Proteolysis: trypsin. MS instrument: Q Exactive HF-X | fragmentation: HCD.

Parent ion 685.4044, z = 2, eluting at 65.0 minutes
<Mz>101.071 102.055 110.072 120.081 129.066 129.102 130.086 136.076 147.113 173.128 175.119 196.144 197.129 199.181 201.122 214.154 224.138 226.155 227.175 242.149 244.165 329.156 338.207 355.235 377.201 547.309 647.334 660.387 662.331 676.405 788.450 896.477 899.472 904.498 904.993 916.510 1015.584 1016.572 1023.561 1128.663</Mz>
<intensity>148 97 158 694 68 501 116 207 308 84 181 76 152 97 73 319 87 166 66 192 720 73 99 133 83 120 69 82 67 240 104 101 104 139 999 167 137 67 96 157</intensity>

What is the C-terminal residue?
K, lysine.

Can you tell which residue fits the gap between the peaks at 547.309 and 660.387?
They sit 113.078 apart, and that matches leucine or isoleucine (L/I) (residue mass 113.084).

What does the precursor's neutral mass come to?
1368.794 Da, obtained as 2 × (m/z − 1.00728).

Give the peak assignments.
147.113 y(1)
377.201 y(3)
547.309 y(5)
660.387 y(6)
788.450 y(7)
916.510 y(8)
1015.584 y(9)
1128.663 y(10)
242.149 b(2)
355.235 b(3)
129.102 y(1)-H2O
130.086 y(1)-NH3
899.472 y(8)-NH3
224.138 b(2)-H2O
338.207 b(3)-NH3
101.071 a(1)
214.154 a(2)
676.405 parent-H2O++
102.055 imm(E)

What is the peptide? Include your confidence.
QLLVQQLGLTEK
Match confidence: near certain, 99%